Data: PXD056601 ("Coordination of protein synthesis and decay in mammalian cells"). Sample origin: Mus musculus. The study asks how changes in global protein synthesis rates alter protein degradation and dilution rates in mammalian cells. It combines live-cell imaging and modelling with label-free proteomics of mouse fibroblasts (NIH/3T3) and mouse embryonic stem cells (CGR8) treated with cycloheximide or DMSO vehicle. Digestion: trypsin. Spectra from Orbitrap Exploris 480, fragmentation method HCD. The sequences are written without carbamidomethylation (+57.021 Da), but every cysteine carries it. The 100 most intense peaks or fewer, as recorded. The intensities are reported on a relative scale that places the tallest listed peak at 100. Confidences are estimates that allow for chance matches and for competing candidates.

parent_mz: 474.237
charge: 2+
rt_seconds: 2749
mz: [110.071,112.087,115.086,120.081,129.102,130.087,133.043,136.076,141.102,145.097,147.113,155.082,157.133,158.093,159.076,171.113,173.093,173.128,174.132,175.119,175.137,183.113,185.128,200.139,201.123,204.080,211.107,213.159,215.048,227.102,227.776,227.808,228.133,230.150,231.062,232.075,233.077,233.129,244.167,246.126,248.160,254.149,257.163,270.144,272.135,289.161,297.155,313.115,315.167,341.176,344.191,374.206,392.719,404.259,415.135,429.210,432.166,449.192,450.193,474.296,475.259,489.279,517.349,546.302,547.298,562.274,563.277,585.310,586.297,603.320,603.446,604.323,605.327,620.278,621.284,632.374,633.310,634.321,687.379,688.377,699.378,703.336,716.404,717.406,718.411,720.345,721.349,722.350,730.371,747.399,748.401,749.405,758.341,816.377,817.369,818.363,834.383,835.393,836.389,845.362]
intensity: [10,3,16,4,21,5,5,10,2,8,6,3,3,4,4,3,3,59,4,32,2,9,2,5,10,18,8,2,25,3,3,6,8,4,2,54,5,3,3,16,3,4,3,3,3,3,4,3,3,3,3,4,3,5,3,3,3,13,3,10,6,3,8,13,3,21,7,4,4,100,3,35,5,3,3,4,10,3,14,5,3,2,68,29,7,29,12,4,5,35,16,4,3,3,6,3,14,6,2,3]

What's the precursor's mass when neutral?
946.459 Da, from (m/z − 1.00728) × 2.

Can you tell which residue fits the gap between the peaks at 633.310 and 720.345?
The observed gap, 87.035, agrees with the residue mass of serine (S), 87.032.

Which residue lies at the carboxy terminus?
Arginine (R)

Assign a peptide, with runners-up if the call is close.
LNSALCNR
Assignment confidence: 0.99
Alternatives: none

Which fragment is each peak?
[(175.119, "y1"), (289.161, "y2"), (449.192, "y3"), (562.274, "y4"), (633.310, "y5"), (720.345, "y6"), (834.383, "y7"), (228.133, "b2"), (315.167, "b3"), (158.093, "y1-17"), (272.135, "y2-17"), (432.166, "y3-17"), (816.377, "y7-18"), (817.369, "y7-17"), (211.107, "b2-17"), (297.155, "b3-18"), (200.139, "a2"), (112.087, "Imm-R-17"), (133.043, "Imm-C(cam)"), (450.193, "y3 M+1"), (563.277, "y4 M+1"), (721.349, "y6 M+1"), (722.350, "y6 M+2"), (835.393, "y7 M+1")]

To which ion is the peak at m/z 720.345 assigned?
m/z 720.345: y6, the last 6 residues (SALCNR), charge 1+.

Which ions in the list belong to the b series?
b2 and b3.

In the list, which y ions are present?
y1, y2, y3, y4, y5, y6 and y7.

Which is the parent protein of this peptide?
Dual E2 ubiquitin-conjugating enzyme/E3 ubiquitin-protein ligase BIRC6 (Birc6, O88738), residues 775 to 782.